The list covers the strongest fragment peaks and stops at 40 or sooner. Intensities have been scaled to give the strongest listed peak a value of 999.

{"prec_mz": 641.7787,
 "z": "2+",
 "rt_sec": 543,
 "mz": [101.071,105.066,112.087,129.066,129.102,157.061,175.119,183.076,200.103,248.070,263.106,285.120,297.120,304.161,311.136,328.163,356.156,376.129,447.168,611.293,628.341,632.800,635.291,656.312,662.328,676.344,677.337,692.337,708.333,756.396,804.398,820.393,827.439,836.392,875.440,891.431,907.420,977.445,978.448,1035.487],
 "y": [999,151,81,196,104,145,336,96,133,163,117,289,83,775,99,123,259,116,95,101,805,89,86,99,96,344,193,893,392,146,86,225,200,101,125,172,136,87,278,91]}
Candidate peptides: {"SC[Carbamidomethyl]QAQP[Oxidation]TTM[Oxidation]AR": "60%", "something unlisted": "40%"}
Identified fragments:
101.071,immonium Q
708.333,y6
175.119,y1
248.070,b2
376.129,b3
836.392,y7
447.168,b4
1035.487,y9
112.087,immonium R-NH3

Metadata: The origin of the sample is Homo sapiens. Experimental condition: material: ancient tooth. Protease: trypsin. Instrument | Orbitrap Exploris 480.